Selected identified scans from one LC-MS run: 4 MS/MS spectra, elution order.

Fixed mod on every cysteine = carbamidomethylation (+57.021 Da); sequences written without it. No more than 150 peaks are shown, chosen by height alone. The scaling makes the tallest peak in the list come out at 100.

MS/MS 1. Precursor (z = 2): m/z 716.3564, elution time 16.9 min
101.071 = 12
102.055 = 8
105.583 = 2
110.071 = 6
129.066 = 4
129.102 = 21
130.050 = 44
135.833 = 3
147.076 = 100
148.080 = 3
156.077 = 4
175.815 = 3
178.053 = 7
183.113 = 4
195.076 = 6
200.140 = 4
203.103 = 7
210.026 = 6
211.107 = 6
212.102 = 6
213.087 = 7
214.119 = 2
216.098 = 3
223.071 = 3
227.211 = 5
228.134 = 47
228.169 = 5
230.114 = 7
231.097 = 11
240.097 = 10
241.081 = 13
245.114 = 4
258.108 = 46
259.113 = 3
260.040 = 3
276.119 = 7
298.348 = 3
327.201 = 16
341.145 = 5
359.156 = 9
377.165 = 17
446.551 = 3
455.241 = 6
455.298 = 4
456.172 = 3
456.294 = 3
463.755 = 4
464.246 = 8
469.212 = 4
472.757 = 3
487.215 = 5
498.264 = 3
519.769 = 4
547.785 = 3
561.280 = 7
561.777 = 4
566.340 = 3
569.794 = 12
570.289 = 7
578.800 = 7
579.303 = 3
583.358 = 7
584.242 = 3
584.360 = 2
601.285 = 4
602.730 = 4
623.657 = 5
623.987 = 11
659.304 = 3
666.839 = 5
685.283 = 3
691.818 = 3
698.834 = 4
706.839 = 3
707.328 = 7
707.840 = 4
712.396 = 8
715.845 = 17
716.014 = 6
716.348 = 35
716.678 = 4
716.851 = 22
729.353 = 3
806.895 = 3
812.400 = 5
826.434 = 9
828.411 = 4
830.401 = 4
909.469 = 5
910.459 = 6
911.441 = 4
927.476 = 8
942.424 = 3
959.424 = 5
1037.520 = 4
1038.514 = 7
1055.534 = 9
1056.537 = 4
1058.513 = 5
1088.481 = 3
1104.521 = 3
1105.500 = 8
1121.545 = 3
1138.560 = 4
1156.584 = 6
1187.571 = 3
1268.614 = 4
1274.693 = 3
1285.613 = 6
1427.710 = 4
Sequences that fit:
  INVKQENTQTEQ, probability 0.99
Molecular formula: C58H98N18O24
Theoretical neutral mass: 1430.7001 Da
Error: -1.3 ppm
Matched intensity: 62%
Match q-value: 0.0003
Residues whose order the peaks leave open: I1-N2
Fragment annotation: 147.076 = y1 | 276.119 = y2 | 377.165 = y3 | 1105.500 = y9 | 228.134 = b2 | 327.201 = b3 | 455.298 = b4 | 583.358 = b5 | 712.396 = b6 | 826.434 = b7 | 927.476 = b8 | 464.246 = b8²⁺ | 1055.534 = b9 | 1156.584 = b10 | 578.800 = b10²⁺ | 1285.613 = b11 | 129.066 = y1-H2O | 130.050 = y1-NH3 | 258.108 = y2-H2O | 359.156 = y3-H2O | 487.215 = y4-H2O | 959.424 = y8-H2O | 1088.481 = y9-NH3 | 1187.571 = y10-NH3 | 211.107 = b2-NH3 | 566.340 = b5-NH3 | 909.469 = b8-H2O | 910.459 = b8-NH3 | 455.241 = b8-H2O²⁺ | 1037.520 = b9-H2O | 1038.514 = b9-NH3 | 519.769 = b9-NH3²⁺ | 1138.560 = b10-H2O | 569.794 = b10-H2O²⁺ | 570.289 = b10-NH3²⁺ | 1268.614 = b11-NH3 | 200.140 = a2 | 707.840 = p-NH3²⁺ | 203.103 = int(TE-CO) | 212.102 = int(TQ-H2O) | 213.087 = int(TE-H2O) | 214.119 = int(NV) | 216.098 = int(NT) | 228.169 = int(VK) | 230.114 = int(TQ) | 231.097 = int(TE) | 101.071 = immonium Q | 102.055 = immonium E | 148.080 = y1+i | 259.113 = y2-H2O+i | 579.303 = b10²⁺+i | 584.360 = b5+i | 1056.537 = b9+i

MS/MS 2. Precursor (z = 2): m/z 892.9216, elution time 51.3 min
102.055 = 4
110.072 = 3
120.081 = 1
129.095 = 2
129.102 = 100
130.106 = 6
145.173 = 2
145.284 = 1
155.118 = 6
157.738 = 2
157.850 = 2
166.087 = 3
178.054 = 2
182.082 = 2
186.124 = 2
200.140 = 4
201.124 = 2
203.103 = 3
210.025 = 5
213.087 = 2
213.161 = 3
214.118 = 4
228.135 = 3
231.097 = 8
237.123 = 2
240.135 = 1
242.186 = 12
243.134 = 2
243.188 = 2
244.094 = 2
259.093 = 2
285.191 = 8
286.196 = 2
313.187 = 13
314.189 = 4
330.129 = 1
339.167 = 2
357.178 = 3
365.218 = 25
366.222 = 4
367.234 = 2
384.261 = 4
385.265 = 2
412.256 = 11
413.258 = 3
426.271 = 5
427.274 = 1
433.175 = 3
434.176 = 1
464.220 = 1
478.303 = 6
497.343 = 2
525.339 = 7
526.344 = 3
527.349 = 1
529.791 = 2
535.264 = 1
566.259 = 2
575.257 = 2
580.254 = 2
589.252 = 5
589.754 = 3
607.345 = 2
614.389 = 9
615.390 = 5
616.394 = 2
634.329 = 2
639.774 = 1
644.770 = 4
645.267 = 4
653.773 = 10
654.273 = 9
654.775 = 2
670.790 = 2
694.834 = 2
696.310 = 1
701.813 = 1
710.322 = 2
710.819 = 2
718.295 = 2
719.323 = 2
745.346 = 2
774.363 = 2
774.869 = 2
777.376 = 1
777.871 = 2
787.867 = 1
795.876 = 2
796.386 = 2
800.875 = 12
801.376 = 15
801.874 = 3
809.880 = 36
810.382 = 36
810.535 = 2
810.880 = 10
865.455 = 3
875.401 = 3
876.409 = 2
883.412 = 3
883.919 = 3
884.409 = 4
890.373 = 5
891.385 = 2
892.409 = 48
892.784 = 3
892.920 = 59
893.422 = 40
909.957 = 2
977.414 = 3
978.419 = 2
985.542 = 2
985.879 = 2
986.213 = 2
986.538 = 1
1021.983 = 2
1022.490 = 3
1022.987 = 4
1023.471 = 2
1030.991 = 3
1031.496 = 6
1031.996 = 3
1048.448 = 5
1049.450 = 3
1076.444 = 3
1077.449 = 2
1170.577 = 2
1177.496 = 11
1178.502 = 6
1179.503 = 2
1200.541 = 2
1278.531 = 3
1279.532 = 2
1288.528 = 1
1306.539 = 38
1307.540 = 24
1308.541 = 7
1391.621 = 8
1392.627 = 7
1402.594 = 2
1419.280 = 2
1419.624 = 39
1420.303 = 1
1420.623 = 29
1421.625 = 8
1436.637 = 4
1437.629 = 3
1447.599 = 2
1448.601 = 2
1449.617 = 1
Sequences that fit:
  TESEDRTASAEEIKAF as its M+1 isotope, probability 0.99
Molecular formula: C74H118N20O31
Theoretical neutral mass: 1782.8272 Da
Matched intensity: 47%
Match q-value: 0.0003
Residues whose order the peaks leave open: T1-E2, S3-R6, T7-S9
Fragment annotation: 166.087 = y1 | 237.123 = y2 | 365.218 = y3 | 478.303 = y4 | 607.345 = y5 | 777.376 = y14²⁺ | 231.097 = b2 | 718.295 = b6 | 977.414 = b9 | 1048.448 = b10 | 1177.496 = b11 | 589.252 = b11²⁺ | 1306.539 = b12 | 653.773 = b12²⁺ | 1419.624 = b13 | 710.322 = b13²⁺ | 774.363 = b14²⁺ | 809.880 = b15²⁺ | 213.087 = b2-H2O | 1288.528 = b12-H2O | 644.770 = b12-H2O²⁺ | 1402.594 = b13-NH3 | 800.875 = b15-H2O²⁺ | 801.376 = b15-NH3²⁺ | 203.103 = a2 | 1391.621 = a13 | 883.412 = p-H2O²⁺ | 200.140 = int(KA) | 242.186 = int(IK) | 243.134 = int(EI) | 259.093 = int(EE) | 330.129 = int(AEE) | 102.055 = immonium E | 120.081 = immonium F | 243.188 = int(IK)+i | 366.222 = y3+i | 589.754 = b11²⁺+i | 645.267 = b12-H2O²⁺+i | 654.273 = b12²⁺+i | 654.775 = b12²⁺+2i | 710.819 = b13²⁺+i | 774.869 = b14²⁺+i | 777.871 = y14²⁺+i | 801.874 = b15-NH3²⁺+i | 810.382 = b15²⁺+i | 810.880 = b15²⁺+2i | 883.919 = p-H2O²⁺+i | 978.419 = b9+i | 1049.450 = b10+i | 1178.502 = b11+i | 1179.503 = b11+2i | 1307.540 = b12+i | 1308.541 = b12+2i | 1392.627 = a13+i | 1420.623 = b13+i | 1421.625 = b13+2i

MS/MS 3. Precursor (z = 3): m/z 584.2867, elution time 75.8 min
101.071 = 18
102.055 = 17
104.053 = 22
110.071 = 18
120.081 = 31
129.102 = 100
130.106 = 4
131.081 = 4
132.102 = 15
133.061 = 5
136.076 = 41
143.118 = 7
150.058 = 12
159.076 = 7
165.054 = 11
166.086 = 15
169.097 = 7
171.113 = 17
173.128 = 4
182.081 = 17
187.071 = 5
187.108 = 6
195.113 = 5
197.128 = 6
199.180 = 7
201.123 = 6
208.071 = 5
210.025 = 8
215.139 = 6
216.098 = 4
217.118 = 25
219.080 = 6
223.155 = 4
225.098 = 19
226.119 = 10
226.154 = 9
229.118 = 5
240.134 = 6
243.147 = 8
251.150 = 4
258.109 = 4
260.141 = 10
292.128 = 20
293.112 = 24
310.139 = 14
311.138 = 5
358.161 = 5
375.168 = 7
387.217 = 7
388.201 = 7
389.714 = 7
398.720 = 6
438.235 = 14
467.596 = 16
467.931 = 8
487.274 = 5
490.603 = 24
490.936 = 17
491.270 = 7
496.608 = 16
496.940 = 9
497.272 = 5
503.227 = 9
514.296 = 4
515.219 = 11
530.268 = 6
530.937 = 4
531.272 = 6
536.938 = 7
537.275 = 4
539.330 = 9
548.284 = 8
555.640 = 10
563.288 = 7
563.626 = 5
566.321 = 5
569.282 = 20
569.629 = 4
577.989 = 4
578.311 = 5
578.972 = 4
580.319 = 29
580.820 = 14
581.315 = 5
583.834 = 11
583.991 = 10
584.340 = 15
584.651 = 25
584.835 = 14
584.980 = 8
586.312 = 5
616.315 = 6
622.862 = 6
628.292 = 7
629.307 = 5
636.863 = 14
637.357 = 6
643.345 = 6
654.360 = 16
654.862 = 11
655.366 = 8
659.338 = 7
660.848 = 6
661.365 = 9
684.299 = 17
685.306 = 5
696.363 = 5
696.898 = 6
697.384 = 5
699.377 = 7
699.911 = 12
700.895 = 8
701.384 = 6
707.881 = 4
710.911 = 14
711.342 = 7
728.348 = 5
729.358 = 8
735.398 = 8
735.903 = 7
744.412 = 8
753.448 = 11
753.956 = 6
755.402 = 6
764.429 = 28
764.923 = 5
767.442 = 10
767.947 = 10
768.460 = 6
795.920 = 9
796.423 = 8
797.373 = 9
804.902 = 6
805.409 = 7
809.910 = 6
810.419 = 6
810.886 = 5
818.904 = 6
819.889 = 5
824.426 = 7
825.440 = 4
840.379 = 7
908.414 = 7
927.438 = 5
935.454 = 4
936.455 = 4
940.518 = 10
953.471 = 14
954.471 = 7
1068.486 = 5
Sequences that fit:
  IGTNKFYEIDMKQY as its M+1 isotope, probability 0.99
Molecular formula: C80H120N18O24S
Theoretical neutral mass: 1748.8444 Da
Matched intensity: 26%
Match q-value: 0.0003
Residues whose order the peaks leave open: I1-G2, T3-K5
Fragment annotation: 182.081 = y1 | 310.139 = y2 | 438.235 = y3 | 569.282 = y4 | 684.299 = y5 | 797.373 = y6 | 171.113 = b2 | 514.296 = b5 | 661.365 = b6 | 824.426 = b7 | 953.471 = b8 | 292.128 = y2-H2O | 293.112 = y2-NH3 | 908.414 = y7-H2O | 643.345 = b6-H2O | 935.454 = b8-H2O | 143.118 = a2 | 358.161 = int(EID) | 375.168 = int(DMK) | 388.201 = int(MKQ) | 503.227 = int(DMKQ) | 101.071 = immonium Q | 102.055 = immonium E | 104.053 = immonium M | 120.081 = immonium F | 136.076 = immonium Y | 685.306 = y5+i | 936.455 = b8-H2O+i | 954.471 = b8+i

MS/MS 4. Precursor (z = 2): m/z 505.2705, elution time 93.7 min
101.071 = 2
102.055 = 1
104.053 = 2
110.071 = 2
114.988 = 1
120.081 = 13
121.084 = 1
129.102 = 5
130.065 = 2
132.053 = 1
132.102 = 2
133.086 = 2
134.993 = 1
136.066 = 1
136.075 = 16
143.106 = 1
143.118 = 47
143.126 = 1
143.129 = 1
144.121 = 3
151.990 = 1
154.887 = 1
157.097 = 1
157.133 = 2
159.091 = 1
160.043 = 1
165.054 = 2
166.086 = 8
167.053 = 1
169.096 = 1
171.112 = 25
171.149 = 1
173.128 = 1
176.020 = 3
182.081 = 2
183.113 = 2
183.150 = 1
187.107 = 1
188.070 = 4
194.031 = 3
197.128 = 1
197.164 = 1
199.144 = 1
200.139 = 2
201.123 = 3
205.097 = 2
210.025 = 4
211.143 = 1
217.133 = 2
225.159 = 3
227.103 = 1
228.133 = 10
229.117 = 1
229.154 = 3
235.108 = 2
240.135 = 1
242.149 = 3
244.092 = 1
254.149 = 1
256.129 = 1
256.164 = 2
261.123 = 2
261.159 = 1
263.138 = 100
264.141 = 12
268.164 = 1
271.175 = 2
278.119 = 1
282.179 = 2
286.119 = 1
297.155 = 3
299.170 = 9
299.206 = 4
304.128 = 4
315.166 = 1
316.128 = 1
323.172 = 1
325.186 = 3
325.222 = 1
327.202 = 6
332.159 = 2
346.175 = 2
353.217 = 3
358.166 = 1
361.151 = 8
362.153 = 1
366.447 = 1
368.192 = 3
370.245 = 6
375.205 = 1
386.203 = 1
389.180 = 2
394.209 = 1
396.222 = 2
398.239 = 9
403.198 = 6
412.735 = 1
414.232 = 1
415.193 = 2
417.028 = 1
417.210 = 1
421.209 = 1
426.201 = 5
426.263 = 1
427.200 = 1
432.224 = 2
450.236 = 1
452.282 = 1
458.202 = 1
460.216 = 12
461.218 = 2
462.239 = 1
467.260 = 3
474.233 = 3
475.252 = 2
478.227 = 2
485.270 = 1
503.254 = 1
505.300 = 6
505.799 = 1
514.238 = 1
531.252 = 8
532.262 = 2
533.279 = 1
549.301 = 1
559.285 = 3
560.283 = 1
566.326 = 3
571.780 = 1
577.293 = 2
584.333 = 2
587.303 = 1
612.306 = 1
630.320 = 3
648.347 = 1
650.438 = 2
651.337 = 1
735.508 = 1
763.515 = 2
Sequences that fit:
  AVAGVVSYPF, probability 0.98
Molecular formula: C49H72N10O13
Theoretical neutral mass: 1008.5280 Da
Error: -1.6 ppm
Matched intensity: 58%
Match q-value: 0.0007
Residues whose order the peaks leave open: A1-V2, V6-S7
Fragment annotation: 166.086 = y1 | 263.138 = y2 | 426.201 = y3 | 612.306 = y5 | 171.112 = b2 | 242.149 = b3 | 299.170 = b4 | 398.239 = b5 | 584.333 = b7 | 566.326 = b7-H2O | 143.118 = a2 | 271.175 = a4 | 370.245 = a5 | 129.102 = int(GV-CO) | 157.097 = int(GV) | 169.096 = int(VS-H2O) | 171.149 = int(VV-CO) | 187.107 = int(VS) | 199.144 = int(VV) | 228.133 = int(VAG) | 256.164 = int(GVV) | 261.123 = int(YP) | 327.202 = int(VAGV) | 120.081 = immonium F | 136.075 = immonium Y | 121.084 = immonium F+i | 144.121 = a2+i | 264.141 = y2+i

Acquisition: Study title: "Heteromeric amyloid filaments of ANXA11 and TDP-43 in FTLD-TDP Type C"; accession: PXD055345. Taxonomy: Homo sapiens. Recorded for this sample: material: prefrontal cortex, sarkosyl-insoluble filament extract; clinical group: FTLD-TDP type C; extract: sarkosyl-insoluble, chymotrypsin digest; fraction: 1. Digestion was done with chymotrypsin. Peptides were fragmented with HCD and the spectra were recorded on Q Exactive Plus.